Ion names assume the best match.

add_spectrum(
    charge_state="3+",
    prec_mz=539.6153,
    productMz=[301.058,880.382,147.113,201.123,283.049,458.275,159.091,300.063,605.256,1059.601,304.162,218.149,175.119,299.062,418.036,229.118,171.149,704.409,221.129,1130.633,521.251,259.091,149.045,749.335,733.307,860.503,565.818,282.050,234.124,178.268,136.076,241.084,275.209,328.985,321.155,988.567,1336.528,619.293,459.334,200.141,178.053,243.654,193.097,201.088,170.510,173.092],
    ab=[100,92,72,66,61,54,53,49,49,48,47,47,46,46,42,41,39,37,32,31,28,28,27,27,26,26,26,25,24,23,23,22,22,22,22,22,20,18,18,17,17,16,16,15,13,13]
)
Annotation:
147.113 y1
275.209 y2
459.334 y4
704.409 y6
860.503 y7
988.567 y8
1059.601 y9
1130.633 y10
565.818 y10²⁺
229.118 b2
201.123 a2
Best candidate: VEEEAAQK[+27.9949]NMALKK
ID confidence: 90%
Other possibilities: nothing close
PTMs: formylation on K8; Theoretical neutral mass: 1615.8240 Da; Precursor error: +0.1 ppm; Explained intensity: 25%

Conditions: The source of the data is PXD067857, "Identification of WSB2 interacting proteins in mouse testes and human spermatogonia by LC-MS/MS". Organisms in this study: Homo sapiens and Mus musculus. Conditions of this sample: material: testis lysate; treatment: control IgG pull-down. Proteolysis was carried out with trypsin. Instrument for these spectra: Orbitrap Fusion Lumos. The peak lists were processed by MaxQuant, which moves fragments of known charge to their 1+ m/z.